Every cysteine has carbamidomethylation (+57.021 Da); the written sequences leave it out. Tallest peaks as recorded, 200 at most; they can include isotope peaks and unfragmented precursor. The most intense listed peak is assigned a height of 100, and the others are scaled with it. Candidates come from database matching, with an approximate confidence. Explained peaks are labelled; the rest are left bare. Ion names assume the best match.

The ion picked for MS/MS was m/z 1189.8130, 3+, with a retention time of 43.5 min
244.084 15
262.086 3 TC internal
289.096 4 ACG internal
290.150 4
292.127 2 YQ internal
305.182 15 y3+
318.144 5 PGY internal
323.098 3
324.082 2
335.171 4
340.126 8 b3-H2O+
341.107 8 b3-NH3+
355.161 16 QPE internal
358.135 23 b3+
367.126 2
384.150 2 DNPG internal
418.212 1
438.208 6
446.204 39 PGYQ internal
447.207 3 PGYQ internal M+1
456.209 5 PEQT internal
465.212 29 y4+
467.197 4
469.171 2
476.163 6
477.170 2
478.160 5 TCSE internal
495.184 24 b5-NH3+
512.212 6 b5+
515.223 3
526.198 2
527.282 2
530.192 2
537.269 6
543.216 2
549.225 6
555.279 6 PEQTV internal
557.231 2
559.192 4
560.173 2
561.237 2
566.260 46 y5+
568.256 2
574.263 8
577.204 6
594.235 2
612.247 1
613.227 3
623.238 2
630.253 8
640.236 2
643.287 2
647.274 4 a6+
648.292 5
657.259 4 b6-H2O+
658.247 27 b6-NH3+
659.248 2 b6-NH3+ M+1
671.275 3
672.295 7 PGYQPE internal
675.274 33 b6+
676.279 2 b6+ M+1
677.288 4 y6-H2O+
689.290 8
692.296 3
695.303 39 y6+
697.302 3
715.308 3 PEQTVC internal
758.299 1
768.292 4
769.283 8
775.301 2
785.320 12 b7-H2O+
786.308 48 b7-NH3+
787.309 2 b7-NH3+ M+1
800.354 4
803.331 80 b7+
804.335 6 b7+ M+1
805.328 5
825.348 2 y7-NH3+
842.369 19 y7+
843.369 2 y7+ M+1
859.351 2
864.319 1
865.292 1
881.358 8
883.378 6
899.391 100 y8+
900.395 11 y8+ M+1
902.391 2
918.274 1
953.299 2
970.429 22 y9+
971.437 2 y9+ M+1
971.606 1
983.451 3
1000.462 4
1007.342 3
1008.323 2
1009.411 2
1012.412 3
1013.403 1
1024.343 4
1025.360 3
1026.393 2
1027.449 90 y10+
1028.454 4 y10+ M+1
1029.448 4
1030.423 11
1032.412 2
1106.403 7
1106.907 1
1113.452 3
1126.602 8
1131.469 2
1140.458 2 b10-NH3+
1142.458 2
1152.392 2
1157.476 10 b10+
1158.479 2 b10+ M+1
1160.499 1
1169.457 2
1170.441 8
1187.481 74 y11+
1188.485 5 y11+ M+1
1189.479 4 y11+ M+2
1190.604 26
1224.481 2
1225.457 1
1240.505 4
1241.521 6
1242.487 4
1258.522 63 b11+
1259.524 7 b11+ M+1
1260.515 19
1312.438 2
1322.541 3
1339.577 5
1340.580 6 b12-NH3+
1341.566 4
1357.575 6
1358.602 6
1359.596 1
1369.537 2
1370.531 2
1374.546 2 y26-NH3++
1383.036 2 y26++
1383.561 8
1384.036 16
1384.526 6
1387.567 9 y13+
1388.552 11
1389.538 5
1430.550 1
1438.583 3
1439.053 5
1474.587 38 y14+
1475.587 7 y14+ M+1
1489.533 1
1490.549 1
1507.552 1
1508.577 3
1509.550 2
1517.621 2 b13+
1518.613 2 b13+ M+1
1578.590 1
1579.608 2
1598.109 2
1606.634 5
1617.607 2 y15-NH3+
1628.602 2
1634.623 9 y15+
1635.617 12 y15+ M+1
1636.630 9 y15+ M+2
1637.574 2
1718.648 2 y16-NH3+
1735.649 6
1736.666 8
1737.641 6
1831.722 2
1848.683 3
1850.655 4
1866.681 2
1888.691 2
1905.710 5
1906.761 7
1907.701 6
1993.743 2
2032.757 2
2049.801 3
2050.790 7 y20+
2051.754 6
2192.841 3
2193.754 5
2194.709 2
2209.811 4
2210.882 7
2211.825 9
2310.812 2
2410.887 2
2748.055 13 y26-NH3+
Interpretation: QDNPGYQPEQTVCGSGNTCSEACGAGFETCASK
Estimated confidence: very strong
Alternative assignments: -
Modified residues: only the fixed ones
Molecular formula: C141H215N43O58S4
Monoisotopic mass: 3566.4079 Da
Precursor mass error: +2.6 ppm
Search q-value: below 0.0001
Source protein: Prp 4 CRoW domain-containing protein (SMACR_01663, A0A8S9A4M7)
Neutral mass: 3566.417 Da

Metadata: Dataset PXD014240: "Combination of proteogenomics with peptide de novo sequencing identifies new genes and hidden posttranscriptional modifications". Taxonomy: Sordaria macrospora. The sample: strain: R19027 (wild type); genotype: wild type; genome: PRJNA391581; material: mycelium; time: 7 days; medium: BMM liquid medium; method: trypsin digestion, pH 8. For digestion, trypsin was used.